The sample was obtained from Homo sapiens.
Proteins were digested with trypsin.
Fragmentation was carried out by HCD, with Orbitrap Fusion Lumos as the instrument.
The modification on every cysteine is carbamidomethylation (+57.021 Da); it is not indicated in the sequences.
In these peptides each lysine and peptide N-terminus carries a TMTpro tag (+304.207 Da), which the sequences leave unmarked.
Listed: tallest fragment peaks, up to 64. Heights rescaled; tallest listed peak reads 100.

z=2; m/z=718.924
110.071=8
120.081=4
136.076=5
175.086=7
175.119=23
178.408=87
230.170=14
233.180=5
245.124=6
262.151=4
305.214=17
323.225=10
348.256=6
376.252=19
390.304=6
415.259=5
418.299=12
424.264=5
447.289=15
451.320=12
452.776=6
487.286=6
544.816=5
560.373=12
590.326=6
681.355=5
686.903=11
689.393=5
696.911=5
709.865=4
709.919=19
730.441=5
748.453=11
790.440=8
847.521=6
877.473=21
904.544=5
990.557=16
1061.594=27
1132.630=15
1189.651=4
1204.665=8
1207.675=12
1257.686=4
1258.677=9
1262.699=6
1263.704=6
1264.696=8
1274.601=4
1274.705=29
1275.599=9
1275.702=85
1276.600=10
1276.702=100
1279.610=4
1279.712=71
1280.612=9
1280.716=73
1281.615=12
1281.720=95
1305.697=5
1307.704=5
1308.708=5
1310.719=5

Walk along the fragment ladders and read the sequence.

The neutral mass calculated from the precursor m/z 718.924 and charge 2+ is 1435.833 Da.

Stepping through the y ions from the C-terminus, beginning from water plus a proton (19.018):
y1 175.119: +156.101 = R
y2 262.151: +87.032 = S
y(n) 590.326: +328.175 = a gap (residues unknown)
y(n) 689.393: +99.067 = V
y(n) 790.440: +101.047 = T
y(n) 877.473: +87.033 = S
y(n) 990.557: +113.084 = L/I
y(n) 1061.594: +71.037 = A
Taking the last y ion from MH+ leaves 375.25 = A with the terminal +304.21

b series, read from the N-terminus, starting from a proton (1.007):
b1 376.252: +375.245 = A with the terminal +304.21
b2 447.289: +71.037 = A
b3 560.373: +113.084 = L/I
b5 748.453: +188.080 = possibly G + M, or S + T
b6 847.521: +99.068 = V
b7 904.544: +57.023 = G

The complement of y 262.151 lies 271.15 from b 904.544: a gap (residues unknown)

The steps fix AALSTVG<271.15>SR, where a mass stands for residues that they leave open. Any L could be I.

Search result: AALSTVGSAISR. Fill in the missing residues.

271.15 = SAI (calculated 271.153)
Its calculated mass is 1435.832 Da, and the precursor gives 1435.833.

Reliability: firm, 99%
Fragment ions:
mz,ion
175.119,y1
262.151,y2
590.326,y6
689.393,y7
790.440,y8
877.473,y9
990.557,y10
1061.594,y11
376.252,b1
447.289,b2
560.373,b3
748.453,b5
847.521,b6
904.544,b7
245.124,y2-17
730.441,b5-18
348.256,a1
709.919,parent-18^2
305.214,whole tag